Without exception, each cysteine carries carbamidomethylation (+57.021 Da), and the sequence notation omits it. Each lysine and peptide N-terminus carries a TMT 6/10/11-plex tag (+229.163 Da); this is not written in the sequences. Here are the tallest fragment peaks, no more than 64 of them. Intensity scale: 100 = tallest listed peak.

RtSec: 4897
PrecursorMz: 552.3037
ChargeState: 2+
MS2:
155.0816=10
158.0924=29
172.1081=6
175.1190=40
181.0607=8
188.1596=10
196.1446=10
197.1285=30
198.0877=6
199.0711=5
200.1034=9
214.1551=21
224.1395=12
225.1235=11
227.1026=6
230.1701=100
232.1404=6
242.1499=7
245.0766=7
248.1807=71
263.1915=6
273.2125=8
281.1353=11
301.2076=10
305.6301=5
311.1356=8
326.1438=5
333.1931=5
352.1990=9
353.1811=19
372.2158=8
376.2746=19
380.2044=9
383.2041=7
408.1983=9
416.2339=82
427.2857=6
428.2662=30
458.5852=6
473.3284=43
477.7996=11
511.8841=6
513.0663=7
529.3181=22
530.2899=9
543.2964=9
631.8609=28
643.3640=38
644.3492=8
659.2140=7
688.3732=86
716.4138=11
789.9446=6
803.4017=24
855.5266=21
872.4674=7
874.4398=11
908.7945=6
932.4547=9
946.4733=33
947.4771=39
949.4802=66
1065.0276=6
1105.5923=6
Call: ADINTQGR
Confidence in the match: probable, 95%
Next best: none found
PTMs: only the fixed ones; Chemical formula: C42[13C]4H79N14[15N]O16; Monoisotopic mass: 1102.5934 Da; Explained intensity: 39%; Cleavages seen: 6 of 7; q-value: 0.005; Source protein: WD repeat and coiled-coil-containing protein (WDCP, Q9H6R7); Protein's organism: Homo sapiens; Order not fixed by the main ion series: T5-Q6
Fragment matches: y1-NH3 = 158.0924, y1 = 175.1190, cleaved tag = 230.1701, y2 = 232.1404, a1 = 273.2125, b1 = 301.2076, b2 = 416.2339, b3 = 529.3181, precursor-H2O^2 = 543.2964, b4 = 643.3640, y6 = 688.3732, y7 = 803.4017, b6 = 872.4674

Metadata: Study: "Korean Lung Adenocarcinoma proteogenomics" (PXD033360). The analysed material came from Homo sapiens. The proteins had been digested by trypsin. Instrument: Q Exactive (fragmentation by HCD).